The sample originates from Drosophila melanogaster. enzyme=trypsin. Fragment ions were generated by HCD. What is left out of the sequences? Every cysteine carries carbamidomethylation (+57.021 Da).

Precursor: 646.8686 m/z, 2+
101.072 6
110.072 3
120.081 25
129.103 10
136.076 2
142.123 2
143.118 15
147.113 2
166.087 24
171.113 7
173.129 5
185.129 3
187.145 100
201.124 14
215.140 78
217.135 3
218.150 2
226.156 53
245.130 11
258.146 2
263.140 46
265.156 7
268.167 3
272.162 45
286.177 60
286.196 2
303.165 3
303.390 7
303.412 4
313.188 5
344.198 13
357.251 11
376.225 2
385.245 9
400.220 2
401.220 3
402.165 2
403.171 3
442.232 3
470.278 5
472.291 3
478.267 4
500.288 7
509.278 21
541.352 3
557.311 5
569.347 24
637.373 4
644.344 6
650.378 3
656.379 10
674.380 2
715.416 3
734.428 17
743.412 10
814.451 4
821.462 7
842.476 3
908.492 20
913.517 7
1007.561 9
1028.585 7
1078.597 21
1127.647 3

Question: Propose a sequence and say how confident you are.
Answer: TLAVSSPKPFVF - 99%

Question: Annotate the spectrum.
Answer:
166.087 → y1
265.156 → y2
509.278 → y4
637.373 → y5
734.428 → y6
821.462 → y7
908.492 → y8
1007.561 → y9
1078.597 → y10
215.140 → b2
286.177 → b3
385.245 → b4
1028.585 → b10
1127.647 → b11
268.167 → b3-H2O
187.145 → a2
357.251 → a4
143.118 → int(AV-CO)
171.113 → int(AV)
185.129 → int(LA)
217.135 → int(PF-CO)
226.156 → int(PK)
245.130 → int(PF)
258.146 → int(AVS)
313.188 → int(SPK)
344.198 → int(PFV)
400.220 → int(SSPK)
470.278 → int(PKPF)
472.291 → int(KPFV)
569.347 → int(PKPFV)
120.081 → Imm-F